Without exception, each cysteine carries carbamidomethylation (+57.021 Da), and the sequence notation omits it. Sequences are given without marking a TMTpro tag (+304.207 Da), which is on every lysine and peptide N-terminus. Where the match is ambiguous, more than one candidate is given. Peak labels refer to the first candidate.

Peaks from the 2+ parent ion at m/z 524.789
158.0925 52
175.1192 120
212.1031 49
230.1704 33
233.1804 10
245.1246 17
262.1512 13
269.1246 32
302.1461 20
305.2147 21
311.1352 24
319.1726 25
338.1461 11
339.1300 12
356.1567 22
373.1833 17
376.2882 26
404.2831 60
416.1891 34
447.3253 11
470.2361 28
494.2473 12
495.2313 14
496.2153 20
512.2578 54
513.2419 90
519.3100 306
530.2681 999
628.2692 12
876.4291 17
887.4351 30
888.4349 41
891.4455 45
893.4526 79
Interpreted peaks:
mz,ion
175.1192,y1 +R
262.1512,y2 +S
319.1726,y3 +G
530.2681,y5 +PN
404.2831,b1 +V
519.3100,b2 +D
158.0925,y1-NH3
245.1246,y2-NH3
302.1461,y3-NH3
416.1891,y4-NH3
512.2578,y5-H2O
513.2419,y5-NH3
628.2692,y6-NH3
376.2882,a1
212.1031,int PN
269.1246,int PNG
356.1567,int PNGS
305.2147,intact tag
Potential peptides:
  VDPNGSR: confident
Modified residues: only the fixed ones | Formula: C37[13C]7H74N12[15N]2O15 | Theoretical neutral mass: 1047.5634 Da | Share of listed intensity explained: 83% | Species: Rattus norvegicus | Observed mass: 1047.563 Da | Order not shown by the fragments: P3-N4

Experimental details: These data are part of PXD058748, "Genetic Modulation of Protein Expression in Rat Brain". Sample origin: Rattus norvegicus. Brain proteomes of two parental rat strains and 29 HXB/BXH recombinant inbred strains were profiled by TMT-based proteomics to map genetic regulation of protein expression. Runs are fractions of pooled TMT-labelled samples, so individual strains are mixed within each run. Sample details: material: whole brain. Digestion: trypsin. MS2 spectra: HCD, acquired on Orbitrap Fusion.